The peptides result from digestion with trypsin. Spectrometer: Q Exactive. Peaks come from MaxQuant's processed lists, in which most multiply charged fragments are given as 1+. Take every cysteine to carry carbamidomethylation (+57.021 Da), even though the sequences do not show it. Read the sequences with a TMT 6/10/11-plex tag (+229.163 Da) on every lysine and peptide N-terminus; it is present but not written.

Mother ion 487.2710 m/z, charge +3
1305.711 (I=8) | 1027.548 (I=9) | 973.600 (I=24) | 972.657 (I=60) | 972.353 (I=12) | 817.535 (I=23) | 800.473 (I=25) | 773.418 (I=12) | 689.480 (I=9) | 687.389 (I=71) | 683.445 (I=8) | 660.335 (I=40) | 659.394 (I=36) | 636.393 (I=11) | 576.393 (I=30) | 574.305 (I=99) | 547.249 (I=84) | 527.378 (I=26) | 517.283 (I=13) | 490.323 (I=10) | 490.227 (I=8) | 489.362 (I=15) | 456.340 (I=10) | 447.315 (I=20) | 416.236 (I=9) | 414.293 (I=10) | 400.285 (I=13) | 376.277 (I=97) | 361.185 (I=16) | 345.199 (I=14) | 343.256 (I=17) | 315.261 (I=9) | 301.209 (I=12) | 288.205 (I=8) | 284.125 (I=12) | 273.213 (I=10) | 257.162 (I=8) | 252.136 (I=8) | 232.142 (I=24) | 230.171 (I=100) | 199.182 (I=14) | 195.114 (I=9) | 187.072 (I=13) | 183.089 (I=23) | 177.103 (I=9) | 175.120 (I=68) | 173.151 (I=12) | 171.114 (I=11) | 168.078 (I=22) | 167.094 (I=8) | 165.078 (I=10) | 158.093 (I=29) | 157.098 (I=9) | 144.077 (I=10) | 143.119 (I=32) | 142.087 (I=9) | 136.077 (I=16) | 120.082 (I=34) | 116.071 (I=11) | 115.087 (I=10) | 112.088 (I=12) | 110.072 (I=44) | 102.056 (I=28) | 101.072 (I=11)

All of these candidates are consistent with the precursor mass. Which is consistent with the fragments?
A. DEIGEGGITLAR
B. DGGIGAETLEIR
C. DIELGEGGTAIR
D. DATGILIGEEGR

Candidate D. The b and y ions that match come to 2 for A, 4 for B, 3 for C and 13 for D.

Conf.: 99%
Peak labels: imm E 102.056; imm R-NH3 112.088; y(1)-NH3 158.093; y(1) 175.120; intact tag 230.171; y(2) 232.142; b(1) 345.199; y(3) 361.185; b(2) 416.236; y(4) 490.227; b(3) 517.283; y(5) 547.249; b(4) 574.305; a(5) 659.394; y(6) 660.335; b(5) 687.389; y(7) 773.418; b(6) 800.473; y(10)-NH3 1027.548